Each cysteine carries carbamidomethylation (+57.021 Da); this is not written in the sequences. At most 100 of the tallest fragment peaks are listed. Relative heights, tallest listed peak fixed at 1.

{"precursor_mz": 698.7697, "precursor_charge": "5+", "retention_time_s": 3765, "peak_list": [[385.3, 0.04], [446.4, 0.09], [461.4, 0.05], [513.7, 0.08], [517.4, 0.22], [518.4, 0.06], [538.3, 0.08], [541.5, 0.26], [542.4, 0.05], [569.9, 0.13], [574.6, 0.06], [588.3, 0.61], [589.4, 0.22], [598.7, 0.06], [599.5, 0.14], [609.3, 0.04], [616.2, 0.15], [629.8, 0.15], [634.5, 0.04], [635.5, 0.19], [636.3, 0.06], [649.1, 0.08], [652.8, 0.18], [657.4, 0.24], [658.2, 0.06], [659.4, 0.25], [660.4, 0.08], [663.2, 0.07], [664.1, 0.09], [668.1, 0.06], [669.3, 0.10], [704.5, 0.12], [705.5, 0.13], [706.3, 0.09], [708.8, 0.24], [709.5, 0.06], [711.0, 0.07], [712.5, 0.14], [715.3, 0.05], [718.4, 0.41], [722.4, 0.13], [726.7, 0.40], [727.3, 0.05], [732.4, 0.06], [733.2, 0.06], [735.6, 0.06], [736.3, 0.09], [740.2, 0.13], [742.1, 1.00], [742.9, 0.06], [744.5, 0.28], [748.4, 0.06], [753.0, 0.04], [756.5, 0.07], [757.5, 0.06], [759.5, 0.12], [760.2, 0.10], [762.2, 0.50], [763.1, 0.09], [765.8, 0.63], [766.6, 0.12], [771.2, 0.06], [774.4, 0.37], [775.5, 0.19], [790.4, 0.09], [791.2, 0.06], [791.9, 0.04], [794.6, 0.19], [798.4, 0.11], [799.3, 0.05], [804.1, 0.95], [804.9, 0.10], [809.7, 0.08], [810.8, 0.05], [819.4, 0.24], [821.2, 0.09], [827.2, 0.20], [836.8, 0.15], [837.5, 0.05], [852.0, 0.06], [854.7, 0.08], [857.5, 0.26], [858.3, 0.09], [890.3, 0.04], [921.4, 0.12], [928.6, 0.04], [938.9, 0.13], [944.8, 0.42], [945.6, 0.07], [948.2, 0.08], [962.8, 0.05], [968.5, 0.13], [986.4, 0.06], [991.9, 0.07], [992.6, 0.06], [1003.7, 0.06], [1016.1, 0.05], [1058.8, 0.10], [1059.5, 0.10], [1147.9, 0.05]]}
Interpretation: YSLKPIADHLGTLLGKPVTFAADCM[+15.9949]DAAAEVAK
Reliability: fairly confident
Chemical formula: C155H249N39O48S2 | Calculated mass: 3488.7684 Da | Matched intensity: 43% | Bonds covered: 11 of 32 | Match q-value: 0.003 | Neutral mass: 3488.812 Da | Residues whose order the peaks leave open: Y1-L13, G15-F20, A22-D23, E30-K33
Peak identities: 446.4 y4, 517.4 y5, 518.4 y5 iso1, 541.5 y10++, 588.3 y6, 659.4 y7, 660.4 y7 iso1, 705.5 b13++, 718.4 b20+++, 742.1 b21+++, 762.2 b14++, 765.8 b22+++ or y22+++, 774.4 y8, 775.5 y8 iso1, 804.1 b23+++, 921.4 y9, 944.8 b26+++

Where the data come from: The sample under study is from Euglena gracilis. Sample conditions: strain: Z1; medium: Hutner's medium; material: flagellar fraction. The digesting enzyme was trypsin. Spectra were recorded on LTQ Orbitrap Velos using CID fragmentation. Fragment tolerance: 0.5 m/z.